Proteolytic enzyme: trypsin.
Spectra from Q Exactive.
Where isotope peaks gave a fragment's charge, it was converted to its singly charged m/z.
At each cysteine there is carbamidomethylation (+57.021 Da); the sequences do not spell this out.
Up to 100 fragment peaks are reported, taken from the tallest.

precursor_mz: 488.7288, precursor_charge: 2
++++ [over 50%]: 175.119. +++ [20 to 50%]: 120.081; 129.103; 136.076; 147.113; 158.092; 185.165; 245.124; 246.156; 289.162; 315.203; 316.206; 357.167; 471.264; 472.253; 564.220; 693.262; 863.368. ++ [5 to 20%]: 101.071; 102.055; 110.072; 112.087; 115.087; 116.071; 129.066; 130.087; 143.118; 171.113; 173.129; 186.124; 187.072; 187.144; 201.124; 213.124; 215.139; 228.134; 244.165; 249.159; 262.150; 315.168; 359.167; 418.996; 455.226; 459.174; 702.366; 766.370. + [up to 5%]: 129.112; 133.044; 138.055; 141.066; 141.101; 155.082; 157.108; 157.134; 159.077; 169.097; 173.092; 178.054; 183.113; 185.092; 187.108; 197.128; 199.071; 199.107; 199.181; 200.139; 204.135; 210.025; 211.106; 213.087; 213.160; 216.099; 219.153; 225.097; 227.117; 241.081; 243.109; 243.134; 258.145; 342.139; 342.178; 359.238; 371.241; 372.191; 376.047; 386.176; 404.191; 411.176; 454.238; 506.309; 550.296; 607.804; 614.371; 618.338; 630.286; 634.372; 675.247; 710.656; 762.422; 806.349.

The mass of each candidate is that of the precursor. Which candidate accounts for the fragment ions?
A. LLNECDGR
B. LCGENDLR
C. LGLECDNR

LGLECDNR, listed as C.

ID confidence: 99%
Peak identities: 175.119 = y1, 289.162 = y2, 404.191 = y3, 564.220 = y4, 693.262 = y5, 806.349 = y6, 863.368 = y7, 171.113 = b2, 157.108 = y1-H2O, 158.092 = y1-NH3, 386.176 = y3-H2O, 675.247 = y5-H2O, 143.118 = a2, 102.055 = immonium E, 112.087 = immonium R-NH3, 133.044 = immonium C(cam)